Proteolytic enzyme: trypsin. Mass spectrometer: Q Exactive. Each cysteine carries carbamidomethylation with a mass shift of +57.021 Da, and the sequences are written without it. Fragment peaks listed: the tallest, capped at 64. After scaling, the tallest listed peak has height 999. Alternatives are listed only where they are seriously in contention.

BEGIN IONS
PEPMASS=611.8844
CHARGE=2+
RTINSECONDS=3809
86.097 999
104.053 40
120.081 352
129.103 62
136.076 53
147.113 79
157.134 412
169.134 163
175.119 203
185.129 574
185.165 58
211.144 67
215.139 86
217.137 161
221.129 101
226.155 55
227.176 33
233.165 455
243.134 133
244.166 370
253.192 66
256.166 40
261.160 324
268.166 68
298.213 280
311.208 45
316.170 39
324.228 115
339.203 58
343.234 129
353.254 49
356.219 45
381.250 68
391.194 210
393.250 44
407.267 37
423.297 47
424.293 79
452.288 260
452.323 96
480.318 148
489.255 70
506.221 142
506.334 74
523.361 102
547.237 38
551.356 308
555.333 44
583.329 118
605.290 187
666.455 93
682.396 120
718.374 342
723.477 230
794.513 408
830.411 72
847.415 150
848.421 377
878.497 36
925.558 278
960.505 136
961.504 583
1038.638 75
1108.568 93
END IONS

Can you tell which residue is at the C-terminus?
Lysine, K.

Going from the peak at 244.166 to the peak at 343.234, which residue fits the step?
The spacing of 99.068 matches valine (V), whose residue mass is 99.068.

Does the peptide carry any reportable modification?
No modification to report.

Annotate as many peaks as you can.
| m/z | ion |
|---|---|
| 147.113 | y1 |
| 244.166 | y2 |
| 343.234 | y3 |
| 666.455 | y6 |
| 723.477 | y7 |
| 794.513 | y8 |
| 925.558 | y9 |
| 1038.638 | y10 |
| 185.129 | b2 |
| 298.213 | b3 |
| 129.103 | y1-H2O |
| 226.155 | y2-H2O |
| 157.134 | a2 |
| 268.166 | GPL internal |
| 316.170 | LMA internal |
| 324.228 | PLL internal |
| 339.203 | AGPL internal |
| 381.250 | GPLL internal |
| 423.297 | PLLV internal |
| 86.097 | imm(L/I) |
| 104.053 | imm(M) |

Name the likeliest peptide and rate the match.
ALLMAGPLLVPK, 99%

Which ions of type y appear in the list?
y1, y2, y3, y6, y7, y8, y9 and y10.

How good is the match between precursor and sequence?
Against the calculated m/z of 611.8832, the error is +1.9 ppm.

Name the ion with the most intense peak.
Peak at m/z 86.097, assigned imm(L/I): the immonium ion of leucine or isoleucine.

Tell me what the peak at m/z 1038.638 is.
m/z 1038.638 is assigned as y10, that is, the last 10 residues (LMAGPLLVPK), charge 1+.